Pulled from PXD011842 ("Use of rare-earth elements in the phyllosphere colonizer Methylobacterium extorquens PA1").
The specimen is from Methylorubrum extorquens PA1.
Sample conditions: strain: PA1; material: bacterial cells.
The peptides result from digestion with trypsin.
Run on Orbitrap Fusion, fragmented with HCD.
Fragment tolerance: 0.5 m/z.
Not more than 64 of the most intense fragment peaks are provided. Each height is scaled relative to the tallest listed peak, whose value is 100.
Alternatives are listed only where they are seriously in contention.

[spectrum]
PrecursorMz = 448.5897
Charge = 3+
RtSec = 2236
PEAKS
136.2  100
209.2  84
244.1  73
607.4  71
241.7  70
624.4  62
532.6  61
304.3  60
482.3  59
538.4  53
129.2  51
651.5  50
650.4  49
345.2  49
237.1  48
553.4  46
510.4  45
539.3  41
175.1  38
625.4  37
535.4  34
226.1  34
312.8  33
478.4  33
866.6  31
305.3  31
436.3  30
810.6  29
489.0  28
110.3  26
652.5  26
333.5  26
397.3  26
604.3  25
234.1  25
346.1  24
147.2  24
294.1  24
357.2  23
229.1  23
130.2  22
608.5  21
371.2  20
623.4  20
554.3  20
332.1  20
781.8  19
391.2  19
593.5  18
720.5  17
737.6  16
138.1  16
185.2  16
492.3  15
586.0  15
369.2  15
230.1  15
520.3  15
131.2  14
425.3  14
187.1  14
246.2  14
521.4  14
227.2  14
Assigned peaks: 175.1: y1 +R, 345.2: y3 +AV, 482.3: y4 +H, 553.4: y5 +A, 624.4: y6 +A, 312.8: y6++, 737.6: y7 +L, 369.2: y7++, 866.6: y8 +E, 604.3: y11++ +VLQ, 237.1: b2 +HV, 478.4: b4 +LQ, 607.4: b5 +E, 304.3: b5++, 720.5: b6 +L, 209.2: a2, 608.5: b5 13C
Top candidate: HVLQELAAHAVR - 99%
Modified residues: none | Calculated monoisotopic mass: 1342.7470 Da | Error: +0.2 ppm | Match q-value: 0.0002 | Organism: Methylorubrum extorquens | Order not shown by the fragments: L3-Q4, A10-V11